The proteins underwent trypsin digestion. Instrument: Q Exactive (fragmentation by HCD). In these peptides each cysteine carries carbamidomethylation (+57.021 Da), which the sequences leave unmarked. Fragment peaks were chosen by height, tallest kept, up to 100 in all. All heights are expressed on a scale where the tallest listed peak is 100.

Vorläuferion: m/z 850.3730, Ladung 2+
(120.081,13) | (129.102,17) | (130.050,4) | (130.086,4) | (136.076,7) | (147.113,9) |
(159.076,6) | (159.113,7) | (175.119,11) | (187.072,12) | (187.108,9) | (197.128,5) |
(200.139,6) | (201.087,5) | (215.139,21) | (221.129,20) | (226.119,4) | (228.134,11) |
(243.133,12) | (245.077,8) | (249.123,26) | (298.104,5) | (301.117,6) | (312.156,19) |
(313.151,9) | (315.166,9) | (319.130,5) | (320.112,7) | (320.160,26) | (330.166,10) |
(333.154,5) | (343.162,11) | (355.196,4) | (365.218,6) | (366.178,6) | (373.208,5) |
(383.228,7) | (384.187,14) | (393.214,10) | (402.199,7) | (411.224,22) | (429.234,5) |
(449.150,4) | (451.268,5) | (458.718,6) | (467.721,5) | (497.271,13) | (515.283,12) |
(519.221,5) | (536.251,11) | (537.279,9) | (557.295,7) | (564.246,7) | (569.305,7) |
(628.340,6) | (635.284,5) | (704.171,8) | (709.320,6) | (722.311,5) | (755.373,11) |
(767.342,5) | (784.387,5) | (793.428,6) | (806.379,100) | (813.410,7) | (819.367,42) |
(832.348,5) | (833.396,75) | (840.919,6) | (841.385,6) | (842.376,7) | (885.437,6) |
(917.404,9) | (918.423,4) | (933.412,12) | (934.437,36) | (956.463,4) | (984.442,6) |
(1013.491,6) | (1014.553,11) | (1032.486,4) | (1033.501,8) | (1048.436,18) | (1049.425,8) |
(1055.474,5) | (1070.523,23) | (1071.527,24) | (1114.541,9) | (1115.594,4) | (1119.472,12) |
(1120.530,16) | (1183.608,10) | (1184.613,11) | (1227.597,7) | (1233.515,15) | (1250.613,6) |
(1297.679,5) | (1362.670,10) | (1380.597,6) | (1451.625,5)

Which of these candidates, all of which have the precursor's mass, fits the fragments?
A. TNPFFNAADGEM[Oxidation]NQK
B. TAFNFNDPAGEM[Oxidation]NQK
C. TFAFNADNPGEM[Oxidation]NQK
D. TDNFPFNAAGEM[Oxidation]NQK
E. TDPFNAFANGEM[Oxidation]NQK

TFAFNADNPGEM[Oxidation]NQK, option C.

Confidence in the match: 99%
Fragment annotation:
120.081,Imm-F
129.102,y_1-H2O
130.086,y_1-NH3
147.113,y_1
221.129,a_2
249.123,b_2
320.160,b_3
333.154,AFN internal
519.221,y_4-NH3
536.251,y_4
564.246,b_5-NH3
635.284,b_6-NH3
722.311,y_6
755.373,y_7-CH4SO
767.342,b_7
819.367,y_7
933.412,y_8
984.442,y_9-CH4SO
1048.436,y_9
1055.474,y_10-CH4SO
1119.472,y_10
1233.515,y_11
1380.597,y_12
1451.625,y_13